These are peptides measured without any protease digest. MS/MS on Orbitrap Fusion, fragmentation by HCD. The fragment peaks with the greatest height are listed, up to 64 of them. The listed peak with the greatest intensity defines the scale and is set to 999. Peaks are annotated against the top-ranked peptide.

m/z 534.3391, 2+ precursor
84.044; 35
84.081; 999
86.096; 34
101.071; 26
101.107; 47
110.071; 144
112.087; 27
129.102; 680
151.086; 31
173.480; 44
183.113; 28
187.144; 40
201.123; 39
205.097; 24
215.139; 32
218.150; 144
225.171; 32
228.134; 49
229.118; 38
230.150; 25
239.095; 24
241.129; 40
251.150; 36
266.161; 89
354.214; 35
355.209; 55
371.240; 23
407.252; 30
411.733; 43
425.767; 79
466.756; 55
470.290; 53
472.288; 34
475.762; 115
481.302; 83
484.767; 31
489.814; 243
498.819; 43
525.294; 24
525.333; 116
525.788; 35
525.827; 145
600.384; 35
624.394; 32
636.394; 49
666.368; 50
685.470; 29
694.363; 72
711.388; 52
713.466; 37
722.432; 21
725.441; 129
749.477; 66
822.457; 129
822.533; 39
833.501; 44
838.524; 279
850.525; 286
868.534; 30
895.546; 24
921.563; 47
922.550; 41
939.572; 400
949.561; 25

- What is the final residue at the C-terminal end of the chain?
  A (alanine).

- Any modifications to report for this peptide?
  The answer is no.

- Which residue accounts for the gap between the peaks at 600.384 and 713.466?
  Gap: 113.082 | Match: leucine or isoleucine (L/I) | Residue mass: 113.084

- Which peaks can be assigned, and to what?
  218.15 → y2 +KA
355.21 → y3 +H
624.39 → y5 +RL
725.44 → y6 +T
838.52 → y7 +I
939.57 → y8 +T
470.29 → y8^2+
230.15 → b2 +KT
600.38 → b5 +ITR
713.47 → b6 +L
850.53 → b7 +H
425.77 → b7^2+
489.81 → b8^2+ +K
201.12 → y2-17
921.56 → y8-18
922.55 → y8-17
833.50 → b7-17
481.30 → b8-17^2+
101.11 → a1
685.47 → a6
822.53 → a7
525.33 → p-18^2+
525.83 → p-17^2+
187.14 → internal-TI-28
215.14 → internal-TI
251.15 → internal-LH
266.16 → internal-HK
371.24 → internal-ITR
407.25 → internal-RLH
472.29 → internal-TITR
84.08 → immonium K-17
86.10 → immonium L/I
110.07 → immonium H
112.09 → immonium R-17

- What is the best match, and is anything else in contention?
  KTITRLHKA - 0.99

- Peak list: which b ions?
  b2, b5, b6, b7 and b8.